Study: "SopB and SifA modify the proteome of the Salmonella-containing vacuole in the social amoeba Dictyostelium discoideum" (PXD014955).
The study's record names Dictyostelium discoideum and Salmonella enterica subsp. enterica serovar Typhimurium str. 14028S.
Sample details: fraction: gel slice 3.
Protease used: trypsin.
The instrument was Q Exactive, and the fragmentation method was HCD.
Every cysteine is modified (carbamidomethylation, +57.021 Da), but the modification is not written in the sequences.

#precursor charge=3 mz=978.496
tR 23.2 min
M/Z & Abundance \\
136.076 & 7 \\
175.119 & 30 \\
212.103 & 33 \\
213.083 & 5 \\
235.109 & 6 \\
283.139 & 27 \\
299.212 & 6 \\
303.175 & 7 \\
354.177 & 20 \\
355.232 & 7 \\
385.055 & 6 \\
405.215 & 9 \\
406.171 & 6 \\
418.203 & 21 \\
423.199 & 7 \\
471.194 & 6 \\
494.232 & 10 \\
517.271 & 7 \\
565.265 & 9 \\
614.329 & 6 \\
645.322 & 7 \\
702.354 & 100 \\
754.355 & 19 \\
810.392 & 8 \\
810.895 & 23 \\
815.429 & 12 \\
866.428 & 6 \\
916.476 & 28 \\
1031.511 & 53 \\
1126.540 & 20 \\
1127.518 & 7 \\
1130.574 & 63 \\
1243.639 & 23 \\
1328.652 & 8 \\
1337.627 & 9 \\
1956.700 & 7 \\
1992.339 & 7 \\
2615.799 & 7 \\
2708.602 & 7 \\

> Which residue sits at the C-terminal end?
R, that is, arginine.

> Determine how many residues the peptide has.
Residue count: 27.

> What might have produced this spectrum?
1) YALGLFSNPYPNPNAAIVDTIGQVQDR (prob. 0.99)

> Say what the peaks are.
y1 at 175.119, y3 at 418.203, y4 at 517.271, y5 at 645.322, y6 at 702.354, y7 at 815.429, y8 at 916.476, y9 at 1031.511, y10 at 1130.574, y11 at 1243.639, b2 at 235.109, b4 at 405.215, b8 at 866.428, b10 at 1126.540, b12 at 1337.627, internal NP at 212.103, internal PNA at 283.139, internal PNAA at 354.177, internal ALGL at 355.232, internal PNPN at 423.199, internal PNPNA at 494.232, internal PNPNAA at 565.265, imm. Y at 136.076

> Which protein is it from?
Lysosomal beta glucosidase (gluA, Q23892, Dictyostelium discoideum), residues 433 to 459.

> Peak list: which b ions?
b2, b4, b8, b10 and b12.

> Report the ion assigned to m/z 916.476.
The peak at m/z 916.476 is assigned to y8, which represents the last 8 residues (TIGQVQDR), charge 1+.